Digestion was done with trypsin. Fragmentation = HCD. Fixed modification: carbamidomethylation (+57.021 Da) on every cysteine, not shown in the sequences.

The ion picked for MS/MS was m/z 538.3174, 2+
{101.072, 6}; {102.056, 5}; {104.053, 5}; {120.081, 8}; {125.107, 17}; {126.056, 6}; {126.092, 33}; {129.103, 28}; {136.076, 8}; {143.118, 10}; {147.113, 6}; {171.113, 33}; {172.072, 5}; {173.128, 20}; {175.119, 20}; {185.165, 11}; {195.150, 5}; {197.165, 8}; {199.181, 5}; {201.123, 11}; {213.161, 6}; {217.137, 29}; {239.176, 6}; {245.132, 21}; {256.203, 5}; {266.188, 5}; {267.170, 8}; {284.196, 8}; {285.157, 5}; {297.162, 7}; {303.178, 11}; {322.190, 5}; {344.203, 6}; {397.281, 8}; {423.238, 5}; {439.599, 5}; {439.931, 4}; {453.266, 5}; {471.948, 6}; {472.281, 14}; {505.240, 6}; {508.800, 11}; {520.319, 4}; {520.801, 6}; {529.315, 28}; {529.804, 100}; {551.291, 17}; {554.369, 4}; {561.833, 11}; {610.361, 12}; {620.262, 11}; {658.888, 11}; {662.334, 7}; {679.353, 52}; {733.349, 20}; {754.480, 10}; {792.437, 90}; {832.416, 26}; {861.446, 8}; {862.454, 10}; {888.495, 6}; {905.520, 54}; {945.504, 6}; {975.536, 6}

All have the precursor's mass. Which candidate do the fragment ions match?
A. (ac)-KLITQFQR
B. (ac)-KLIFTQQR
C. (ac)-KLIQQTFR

C, peptide (ac)-KLIQQTFR. Matches (b and y ions) = 9 for A, 9 for B and 11 for C.

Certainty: very high
Peaks accounted for:
101.072  imm(Q)
120.081  imm(F)
143.118  a1
171.113  b1
175.119  y1
256.203  a2
266.188  b2-H2O
267.170  b2-NH3
284.196  b2
322.190  y2
397.281  b3
423.238  y3
453.266  y7(2+)
505.240  int. QQTF
529.315  parent-H2O(2+)
529.804  parent-NH3(2+)
551.291  y4
679.353  y5
792.437  y6
888.495  y7-NH3
905.520  y7